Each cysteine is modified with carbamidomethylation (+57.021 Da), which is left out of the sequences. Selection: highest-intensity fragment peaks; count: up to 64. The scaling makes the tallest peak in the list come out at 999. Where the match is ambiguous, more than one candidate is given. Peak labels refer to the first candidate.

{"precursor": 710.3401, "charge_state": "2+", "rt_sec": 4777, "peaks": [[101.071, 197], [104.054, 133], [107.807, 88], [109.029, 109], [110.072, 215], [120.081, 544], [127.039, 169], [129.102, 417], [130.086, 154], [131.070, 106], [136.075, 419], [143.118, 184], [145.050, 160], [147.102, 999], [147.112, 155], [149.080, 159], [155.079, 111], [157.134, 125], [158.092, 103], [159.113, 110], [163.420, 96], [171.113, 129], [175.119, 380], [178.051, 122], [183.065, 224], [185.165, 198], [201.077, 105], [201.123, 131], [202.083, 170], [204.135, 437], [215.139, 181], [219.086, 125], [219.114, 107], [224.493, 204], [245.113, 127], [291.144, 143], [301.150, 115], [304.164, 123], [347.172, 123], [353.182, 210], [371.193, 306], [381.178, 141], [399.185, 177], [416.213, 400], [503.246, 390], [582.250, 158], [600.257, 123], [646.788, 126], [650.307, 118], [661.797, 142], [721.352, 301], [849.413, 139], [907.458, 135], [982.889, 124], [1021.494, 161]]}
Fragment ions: y1 +K 147.112, y2 +G 204.135, y4 +PD 416.213, y5 +S 503.246, y6 +F 650.307, y7 +A 721.352, y9 +SV 907.458, y10 +N 1021.494, b4 399.185, b6 +NS 600.257, y1-H2O 129.102, y1-NH3 130.086, y3-H2O 301.150, b4-H2O 381.178, b6-H2O 582.250, a4 371.193, immonium Q 101.071, immonium F 120.081
Possible sequences:
- [-17.0265]-QTSVNSVAFSPDGK, 99%
Molecular formula: C61H94N16O23
Precursor mass error: -1.5 ppm
Bonds covered: 9 of 13
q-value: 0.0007
Source protein: Nephrocystin 3-like N-terminal domain-containing protein (CHLRE_01g039500v5, A0A2K3E799)
Precursor neutral mass: 1418.666 Da
Residues whose order the peaks leave open: Q1-V4, P11-D12

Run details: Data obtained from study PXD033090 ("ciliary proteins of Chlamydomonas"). The sample is from Chlamydomonas reinhardtii. Conditions of this sample: strain: 21gr (CC-1690, mt+); genotype: wild type; material: cilia. The digestion used trypsin. Spectra were acquired by HCD fragmentation; the instrument was Q Exactive HF.